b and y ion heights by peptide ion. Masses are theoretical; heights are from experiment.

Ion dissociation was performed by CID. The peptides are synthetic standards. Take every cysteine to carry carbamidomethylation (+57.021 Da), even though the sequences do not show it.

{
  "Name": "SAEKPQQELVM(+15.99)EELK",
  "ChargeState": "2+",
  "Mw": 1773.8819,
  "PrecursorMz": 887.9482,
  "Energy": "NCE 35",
  "mz": [260.197, 288.119, 385.196, 389.239, 416.214, 439.239, 449.717, 513.267, 518.282, 629.311, 631.818, 641.325, 665.317, 680.345, 693.832, 744.392, 758.353, 764.386, 769.384, 808.914, 814.895, 844.432, 877.470, 898.427, 1006.513, 1011.511, 1110.579, 1134.571, 1257.614, 1262.630, 1359.682, 1386.657, 1487.777, 1515.700, 1628.784],
  "rel_int": [1, 3, 1, 3, 5, 1, 1, 2, 4, 2, 2, 6, 16, 9, 2, 29, 3, 10, 6, 5, 4, 18, 9, 4, 8, 8, 17, 5, 3, 2, 100, 4, 1, 7, 4],
  "ion": ["y2", "b3", "b7^2", "y3", "b4", "y7^2", "b8^2", "b5", "y4", "b11^2", "y10^2", "b6", "y5", "y11^2", "b12^2", "y12^2", "b13^2", "y6", "b7", "y13^2", "b14^2", "y14^2", "y7", "b8", "y8", "b9", "b10", "y9", "b11", "y10", "y11", "b12", "y12", "b13", "b14"]
}

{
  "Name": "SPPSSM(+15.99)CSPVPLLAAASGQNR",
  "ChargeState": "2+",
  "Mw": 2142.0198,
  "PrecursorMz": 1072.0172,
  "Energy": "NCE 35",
  "mz": [369.177, 417.220, 456.209, 474.242, 500.780, 549.307, 561.274, 603.244, 632.311, 647.367, 703.348, 763.275, 774.385, 844.416, 850.307, 887.469, 931.448, 979.975, 1000.553, 1028.501, 1046.428, 1097.606, 1143.481, 1196.675, 1256.565, 1293.727, 1369.649, 1380.759, 1440.686, 1511.723, 1540.790, 1582.760, 1669.792, 1687.825, 1726.814, 1774.857, 1854.872, 1861.890, 1958.942, 1968.915],
  "rel_int": [1, 1, 1, 5, 1, 1, 11, 2, 16, 1, 21, 5, 24, 2, 7, 18, 1, 39, 2, 31, 34, 100, 1, 3, 9, 35, 11, 13, 9, 8, 11, 7, 3, 4, 1, 3, 2, 4, 8, 1],
  "ion": ["b4", "y3", "b5", "y4", "y10^2", "y11^2", "y5", "b6", "y6", "y13^2", "y7", "b7", "y8", "y16^2", "b8", "y9", "y18^2", "y19^2", "y10", "y20^2", "b10", "y11", "b11", "y12", "b12", "y13", "b13", "y14", "b14", "b15", "y15", "b16", "b17", "y16", "b18", "y17", "b19", "y18", "y19", "b20"]
}

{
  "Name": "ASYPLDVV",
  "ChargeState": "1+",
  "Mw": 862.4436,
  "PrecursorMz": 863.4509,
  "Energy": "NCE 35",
  "mz": [322.140, 332.182, 419.193, 445.266, 532.277, 542.318, 647.304, 705.382, 746.372, 792.414],
  "rel_int": [1, 1, 1, 1, 5, 94, 18, 22, 100, 1],
  "ion": ["b3", "y3", "b4", "y4", "b5", "y5", "b6", "y6", "b7", "y7"]
}

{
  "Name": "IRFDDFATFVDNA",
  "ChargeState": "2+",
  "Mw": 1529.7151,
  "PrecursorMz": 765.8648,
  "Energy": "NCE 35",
  "mz": [270.192, 319.125, 417.261, 418.193, 433.214, 483.738, 532.288, 557.272, 565.262, 606.806, 647.315, 664.320, 666.309, 709.323, 721.341, 737.346, 794.383, 865.420, 884.415, 966.468, 999.442, 1113.536, 1114.469, 1212.605, 1261.537, 1327.632, 1417.638, 1441.675],
  "rel_int": [3, 21, 2, 17, 1, 1, 10, 12, 38, 31, 24, 21, 38, 1, 90, 12, 30, 82, 9, 100, 3, 94, 49, 96, 8, 31, 1, 1],
  "ion": ["b2", "y3", "b3", "y4", "b7^2", "b8^2", "b4", "b9^2", "y5", "b10^2", "b5", "b11^2", "y6", "y12^2", "b12^2", "y7", "b6", "b7", "y8", "b8", "y9", "b9", "y10", "b10", "y11", "b11", "y12", "b12"]
}

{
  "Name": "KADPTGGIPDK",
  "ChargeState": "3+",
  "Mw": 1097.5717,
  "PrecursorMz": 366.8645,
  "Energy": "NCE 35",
  "mz": [147.113, 158.087, 180.100, 200.139, 236.642, 257.137, 262.140, 265.153, 285.648, 293.663, 314.158, 315.166, 359.193, 370.701, 392.714, 412.219, 419.227, 450.227, 472.277, 476.740, 485.746, 513.267, 529.298, 570.288, 586.320, 627.310, 740.394, 784.420, 837.446],
  "rel_int": [5, 1, 12, 3, 1, 32, 2, 3, 2, 36, 12, 7, 100, 1, 2, 3, 3, 6, 6, 8, 6, 23, 8, 5, 41, 35, 5, 1, 1],
  "ion": ["y1", "b3^2", "y3^2", "b2", "y4^2", "b5^2", "y2", "y5^2", "b6^2", "y6^2", "b7^2", "b3", "y3", "b8^2", "y8^2", "b4", "b9^2", "y9^2", "y4", "b10^2", "y10^2", "b5", "y5", "b6", "y6", "b7", "b8", "y8", "b9"]
}

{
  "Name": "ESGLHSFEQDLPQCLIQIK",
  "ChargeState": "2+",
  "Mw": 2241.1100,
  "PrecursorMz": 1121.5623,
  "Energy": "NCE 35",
  "mz": [387.187, 388.255, 501.340, 508.228, 524.246, 556.828, 611.278, 614.342, 614.424, 622.283, 678.371, 734.839, 758.347, 774.454, 814.854, 816.427, 871.396, 887.389, 902.513, 927.938, 991.967, 999.566, 1015.448, 1048.510, 1057.041, 1112.650, 1130.475, 1227.677, 1243.559, 1340.612, 1355.735, 1468.670, 1484.778, 1628.701, 1631.846, 1718.878, 1741.785, 1854.869, 1855.937, 1969.021, 1982.928],
  "rel_int": [1, 4, 4, 1, 5, 1, 5, 4, 4, 1, 1, 1, 11, 5, 2, 1, 8, 8, 2, 3, 7, 66, 6, 13, 6, 100, 6, 18, 33, 2, 9, 4, 9, 1, 8, 10, 2, 4, 8, 1, 1],
  "ion": ["b4", "y3", "y4", "b9^2", "b5", "y9^2", "b6", "y10^2", "y5", "b11^2", "y11^2", "b13^2", "b7", "y6", "b14^2", "y13^2", "b15^2", "b8", "y7", "b16^2", "b17^2", "y8", "b9", "b18^2", "y18^2", "y9", "b10", "y10", "b11", "b12", "y11", "b13", "y12", "b14", "y13", "y14", "b15", "b16", "y15", "y16", "b17"]
}

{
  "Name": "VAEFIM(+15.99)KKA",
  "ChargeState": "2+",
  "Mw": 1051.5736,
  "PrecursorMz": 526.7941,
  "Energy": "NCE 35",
  "mz": [171.113, 218.150, 247.144, 300.155, 346.245, 377.220, 418.223, 441.741, 447.224, 477.260, 482.270, 493.280, 560.308, 606.364, 707.343, 753.433, 835.438, 882.475, 953.512, 963.533],
  "rel_int": [32, 10, 1, 28, 10, 12, 1, 88, 18, 100, 87, 23, 10, 34, 10, 56, 13, 42, 8, 1],
  "ion": ["b2", "y2", "y4^2", "b3", "y3", "y6^2", "b7^2", "y7^2", "b4", "y8^2", "b8^2", "y4", "b5", "y5", "b6", "y6", "b7", "y7", "y8", "b8"]
}

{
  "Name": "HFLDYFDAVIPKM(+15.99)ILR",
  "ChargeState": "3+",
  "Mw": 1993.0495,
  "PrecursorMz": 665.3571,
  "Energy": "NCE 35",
  "mz": [257.126, 285.135, 288.203, 338.658, 338.712, 387.239, 398.219, 401.287, 412.192, 443.781, 469.706, 493.315, 505.224, 513.246, 528.834, 548.323, 554.759, 586.347, 611.301, 659.827, 659.881, 676.309, 676.417, 741.413, 773.470, 797.392, 798.926, 853.934, 855.468, 886.554, 910.476, 929.003, 938.404, 985.623, 1009.441, 1056.660, 1108.510, 1171.687, 1221.594, 1318.647, 1318.755],
  "rel_int": [7, 19, 1, 1, 1, 21, 2, 1, 3, 8, 4, 1, 9, 4, 19, 4, 7, 2, 2, 8, 8, 6, 6, 13, 65, 1, 20, 1, 100, 13, 2, 63, 17, 3, 21, 2, 24, 1, 9, 1, 1],
  "ion": ["b4^2", "b2", "y2", "b5^2", "y5^2", "y6^2", "b3", "y3", "b6^2", "y7^2", "b7^2", "y8^2", "b8^2", "b4", "y9^2", "y4", "b9^2", "y10^2", "b10^2", "b11^2", "y11^2", "b5", "y5", "y12^2", "y6", "b13^2", "y13^2", "b14^2", "y14^2", "y7", "b15^2", "y15^2", "b7", "y8", "b8", "y9", "b9", "y10", "b10", "b11", "y11"]
}

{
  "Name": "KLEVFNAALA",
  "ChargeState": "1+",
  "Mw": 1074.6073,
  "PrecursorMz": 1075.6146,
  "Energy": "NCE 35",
  "mz": [345.213, 371.229, 459.256, 470.297, 606.325, 617.366, 705.393, 731.409, 802.446, 834.436, 873.483, 947.520, 986.567],
  "rel_int": [1, 1, 1, 2, 1, 5, 1, 4, 15, 1, 41, 1, 100],
  "ion": ["y4", "b3", "y5", "b4", "y6", "b5", "y7", "b6", "b7", "y8", "b8", "y9", "b9"]
}

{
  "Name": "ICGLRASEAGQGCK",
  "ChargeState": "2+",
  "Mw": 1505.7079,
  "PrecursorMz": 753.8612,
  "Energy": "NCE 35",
  "mz": [274.122, 307.143, 331.143, 364.165, 418.682, 444.224, 444.228, 454.201, 479.742, 492.223, 508.253, 532.251, 549.245, 572.282, 600.329, 600.793, 617.304, 620.282, 671.366, 680.808, 697.319, 758.398, 836.357, 887.440, 907.394, 958.477, 1015.499, 1063.495, 1143.557, 1176.579, 1200.579, 1233.600, 1360.610, 1393.631],
  "rel_int": [9, 18, 10, 38, 1, 4, 4, 1, 4, 6, 2, 8, 38, 16, 35, 35, 26, 88, 9, 8, 42, 3, 18, 100, 32, 54, 34, 8, 70, 1, 40, 16, 19, 1],
  "ion": ["b2", "y2", "b3", "y3", "y8^2", "b8^2", "b4", "y9^2", "b9^2", "y4", "b10^2", "y10^2", "y5", "b11^2", "b5", "b12^2", "y12^2", "y6", "b6", "b13^2", "y13^2", "b7", "y8", "b8", "y9", "b9", "b10", "y10", "b11", "y11", "b12", "y12", "b13", "y13"]
}